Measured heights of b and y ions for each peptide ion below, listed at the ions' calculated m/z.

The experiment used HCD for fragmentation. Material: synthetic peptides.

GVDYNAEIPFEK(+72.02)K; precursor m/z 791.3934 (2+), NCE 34
147.113	10	y1
157.097	15	b2
272.124	28	b3
347.229	32	y2
435.187	1	b4
476.271	13	y3
549.230	2	b5
620.267	2	b6
623.340	6	y4
720.393	100	y5
833.477	15	y6
962.519	11	y7
1147.599	11	y9
1310.663	3	y10
1425.690	3	y11

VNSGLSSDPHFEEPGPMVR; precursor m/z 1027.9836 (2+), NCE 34
175.119	23	y1
214.119	14	b2
358.172	8	b4
558.288	29	b6
559.302	28	y5
599.787	12	y10²⁺
648.314	28	y11²⁺
656.355	67	y6
785.397	22	y7
914.440	22	y8
921.428	13	y17²⁺
1061.508	41	y9
1198.567	17	y10
1295.620	100	y11
1410.647	10	y12
1584.711	9	y14

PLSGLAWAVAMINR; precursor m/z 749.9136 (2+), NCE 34
175.119	100	y1
211.144	31	b2
298.176	8	b3
355.198	10	b4
774.429	11	y7
960.508	12	y8
1031.546	21	y9
1288.683	12	y12

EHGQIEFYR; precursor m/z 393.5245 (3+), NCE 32
169.595	1	y2²⁺
175.119	45	y1
226.598	1	b4²⁺
243.129	8	y3²⁺
267.109	16	b2
283.140	6	b5²⁺
324.130	14	b3
338.182	32	y2
347.661	1	b6²⁺
364.192	1	y5²⁺
452.189	52	b4
485.251	100	y3
565.273	19	b5
614.293	40	y4
694.315	2	b6
727.377	2	y5

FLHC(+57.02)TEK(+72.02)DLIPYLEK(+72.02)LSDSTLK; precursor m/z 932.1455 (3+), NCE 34
147.113	17	y1
260.197	4	y2
261.160	3	b2
361.245	4	y3
398.219	9	b3
448.277	13	y4
482.271	2	y8²⁺
563.304	6	y5
650.336	27	y6
733.393	27	y12²⁺
763.420	22	y7
963.536	16	y8
988.456	100	b7
1073.050	3	b16²⁺
1092.578	27	y9
1205.662	18	y10
1368.726	8	y11
1465.778	68	y12
1589.767	5	b12
1691.947	4	y14

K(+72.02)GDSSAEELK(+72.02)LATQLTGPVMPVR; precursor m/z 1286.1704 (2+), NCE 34
175.119	53	y1
258.145	29	b2
371.240	62	y3
373.172	45	b3
460.204	22	b4
502.281	30	y4
618.273	13	b6
698.402	33	y6
747.316	15	b7
755.423	60	y7
856.471	55	y8
876.358	25	b8
969.555	43	y9
989.442	26	b9
1097.614	27	y10
1189.558	8	b10
1198.661	73	y11
1269.698	100	y12
1382.782	88	y13
1582.899	48	y14
1695.983	14	y15

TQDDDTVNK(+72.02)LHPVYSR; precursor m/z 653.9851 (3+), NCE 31
175.119	19	y1
230.114	50	b2
262.151	10	y2
311.171	5	y5²⁺
345.140	6	b3
379.701	8	y6²⁺
425.214	8	y3
436.243	2	y7²⁺
460.167	4	b4
524.283	19	y4
536.301	2	y8²⁺
593.322	29	y9²⁺
601.780	1	b10²⁺
621.336	100	y5
642.857	13	y10²⁺
693.380	17	y11²⁺
750.894	10	y12²⁺
758.394	41	y6
775.310	1	b7
808.407	20	y13²⁺
865.921	32	y14²⁺
871.478	22	y7
929.950	1	y15²⁺
1071.595	9	y8
1089.469	1	b9
1185.637	13	y9
1284.706	2	y10

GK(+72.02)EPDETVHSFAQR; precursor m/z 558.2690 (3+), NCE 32
175.119	73	y1
258.145	75	b2
303.178	2	y2
373.191	15	y6²⁺
374.215	8	y3
387.187	25	b3
415.182	4	b7²⁺
473.249	4	y8²⁺
521.283	8	y4
537.770	2	y9²⁺
595.283	5	y10²⁺
599.267	2	b5
608.315	31	y5
643.810	100	y11²⁺
650.296	1	b11²⁺
708.331	6	y12²⁺
728.310	1	b6
745.374	52	y6
749.844	5	b13²⁺
844.442	15	y7
945.490	21	y8
1065.485	1	b9
1074.533	2	y9
1189.560	7	y10

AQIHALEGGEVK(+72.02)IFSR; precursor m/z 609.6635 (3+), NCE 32
175.119	49	y1
200.103	9	b2
261.655	2	y4²⁺
262.151	27	y2
361.713	19	y5²⁺
382.208	1	b7²⁺
410.719	2	b8²⁺
439.230	2	b9²⁺
450.246	7	b4
503.751	7	b10²⁺
521.283	19	b5
522.303	100	y4
553.285	3	b11²⁺
597.312	5	y10²⁺
634.367	13	b6
653.344	1	b12²⁺
653.854	6	y11²⁺
689.372	6	y12²⁺
709.886	3	b13²⁺
722.420	91	y5
757.902	3	y13²⁺
763.410	19	b7
783.420	1	b14²⁺
820.431	2	b8
821.488	32	y6
877.453	26	b9
878.473	8	y15²⁺
950.531	5	y7
1006.495	49	b10
1007.552	1	y8
1064.573	7	y9
1105.564	20	b11
1305.680	5	b12
1306.700	6	y11

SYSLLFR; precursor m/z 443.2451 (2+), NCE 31
175.119	25	y1
251.103	23	b2
274.681	1	y4²⁺
322.187	10	y2
338.135	4	b3
435.271	25	y3
451.219	1	b4
548.355	14	y4
635.388	100	y5
798.451	2	y6

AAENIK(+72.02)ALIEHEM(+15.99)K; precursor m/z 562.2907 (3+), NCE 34
143.081	100	b2
147.113	56	y1
212.099	12	y3²⁺
272.124	11	b3
294.148	39	y2
386.167	10	b4
401.692	8	y6²⁺
423.191	15	y3
458.234	9	y7²⁺
493.752	23	y8²⁺
499.251	8	b5
560.250	50	y4
593.810	62	y9²⁺
650.352	16	y10²⁺
689.292	60	y5
699.367	6	b6
707.374	15	y11²⁺
771.895	8	y12²⁺
802.376	48	y6
915.460	62	y7
986.498	96	y8
1186.614	49	y9

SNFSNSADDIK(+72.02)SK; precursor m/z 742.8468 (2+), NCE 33
147.113	9	y1
202.082	100	b2
234.145	23	y2
349.151	21	b3
434.261	48	y3
436.183	6	b4
525.259	1	y9²⁺
547.345	20	y4
637.258	2	b6
642.309	1	y11²⁺
662.372	16	y5
777.399	26	y6
848.436	30	y7
935.468	36	y8
1049.511	29	y9
1136.543	45	y10
1283.611	11	y11